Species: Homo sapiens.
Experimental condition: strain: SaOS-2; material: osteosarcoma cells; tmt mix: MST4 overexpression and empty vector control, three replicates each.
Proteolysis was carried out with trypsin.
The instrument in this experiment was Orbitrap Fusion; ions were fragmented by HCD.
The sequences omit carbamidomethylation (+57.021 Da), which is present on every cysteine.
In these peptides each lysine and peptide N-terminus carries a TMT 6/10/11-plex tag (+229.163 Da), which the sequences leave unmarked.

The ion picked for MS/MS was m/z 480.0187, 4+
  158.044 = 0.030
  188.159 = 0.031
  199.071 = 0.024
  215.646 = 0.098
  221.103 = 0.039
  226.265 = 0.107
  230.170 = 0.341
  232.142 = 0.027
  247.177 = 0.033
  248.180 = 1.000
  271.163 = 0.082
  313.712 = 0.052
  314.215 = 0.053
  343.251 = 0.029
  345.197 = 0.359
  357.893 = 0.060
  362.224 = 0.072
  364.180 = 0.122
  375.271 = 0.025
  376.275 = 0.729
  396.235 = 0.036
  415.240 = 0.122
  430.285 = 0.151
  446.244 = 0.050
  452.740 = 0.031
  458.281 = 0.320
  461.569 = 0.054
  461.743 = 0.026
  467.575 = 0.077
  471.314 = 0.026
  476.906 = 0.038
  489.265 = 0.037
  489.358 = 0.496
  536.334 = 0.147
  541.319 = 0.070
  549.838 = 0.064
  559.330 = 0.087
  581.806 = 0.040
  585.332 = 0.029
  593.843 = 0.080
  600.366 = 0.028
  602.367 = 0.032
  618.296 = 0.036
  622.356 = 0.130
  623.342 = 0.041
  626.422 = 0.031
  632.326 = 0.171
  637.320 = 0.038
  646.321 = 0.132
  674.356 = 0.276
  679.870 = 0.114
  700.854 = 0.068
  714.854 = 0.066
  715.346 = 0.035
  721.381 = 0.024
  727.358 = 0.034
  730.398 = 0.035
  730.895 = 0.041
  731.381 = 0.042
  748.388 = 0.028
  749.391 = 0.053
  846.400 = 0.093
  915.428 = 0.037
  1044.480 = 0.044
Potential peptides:
#1 DLTYDPPTLLELAAR [45%]
Identified fragments: b1 = 345.197; tag ion = 230.170; b2 = 458.281; y4 = 430.285; y12(2+) = 679.870; y4(2+) = 215.646; b3 = 559.330; y5-18(2+) = 271.163; b3-18 = 541.319; y13(2+)+i = 730.895; y13(2+) = 730.398; y13-18(2+) = 721.381